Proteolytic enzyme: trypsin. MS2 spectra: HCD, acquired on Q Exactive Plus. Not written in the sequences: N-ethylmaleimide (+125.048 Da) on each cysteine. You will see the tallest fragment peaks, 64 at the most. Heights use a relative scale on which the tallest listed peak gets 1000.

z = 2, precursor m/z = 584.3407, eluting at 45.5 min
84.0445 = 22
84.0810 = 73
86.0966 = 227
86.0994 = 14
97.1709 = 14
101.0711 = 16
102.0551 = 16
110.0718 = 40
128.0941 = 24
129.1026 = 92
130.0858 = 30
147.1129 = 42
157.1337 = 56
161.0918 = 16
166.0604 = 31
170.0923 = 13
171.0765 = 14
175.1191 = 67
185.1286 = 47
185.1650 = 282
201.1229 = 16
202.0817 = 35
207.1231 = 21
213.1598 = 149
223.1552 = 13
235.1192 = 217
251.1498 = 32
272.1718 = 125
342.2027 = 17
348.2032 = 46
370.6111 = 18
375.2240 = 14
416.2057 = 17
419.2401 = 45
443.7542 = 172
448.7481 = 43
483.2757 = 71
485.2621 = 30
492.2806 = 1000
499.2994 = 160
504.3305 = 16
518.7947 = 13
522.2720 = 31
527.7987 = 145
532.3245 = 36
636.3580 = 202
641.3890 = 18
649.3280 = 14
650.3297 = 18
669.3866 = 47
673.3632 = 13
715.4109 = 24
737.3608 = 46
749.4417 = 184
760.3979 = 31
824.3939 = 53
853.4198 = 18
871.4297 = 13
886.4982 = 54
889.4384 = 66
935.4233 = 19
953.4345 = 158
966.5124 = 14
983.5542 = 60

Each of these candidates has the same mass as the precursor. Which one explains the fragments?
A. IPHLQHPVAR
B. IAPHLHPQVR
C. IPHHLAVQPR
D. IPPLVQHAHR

B, that is, IAPHLHPQVR. How many b and y ions does each candidate match? 3 for A, 14 for B, 7 for C and 2 for D.

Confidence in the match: secure, 99%
Annotated peaks: {"175.1191": "y1", "499.2994": "y4", "636.3580": "y5", "749.4417": "y6", "375.2240": "y6^2", "886.4982": "y7", "443.7542": "y7^2", "983.5542": "y8", "492.2806": "y8^2", "527.7987": "y9^2", "185.1286": "b2", "419.2401": "b4", "532.3245": "b5", "669.3866": "b6", "157.1337": "a2", "504.3305": "a5", "641.3890": "a6", "207.1231": "int PH-CO", "223.1552": "int HL-CO", "235.1192": "int PH", "251.1498": "int HL", "348.2032": "int PHL", "485.2621": "int PHLH", "84.0445": "immonium Q-NH3", "86.0966": "immonium L/I", "101.0711": "immonium Q", "110.0718": "immonium H"}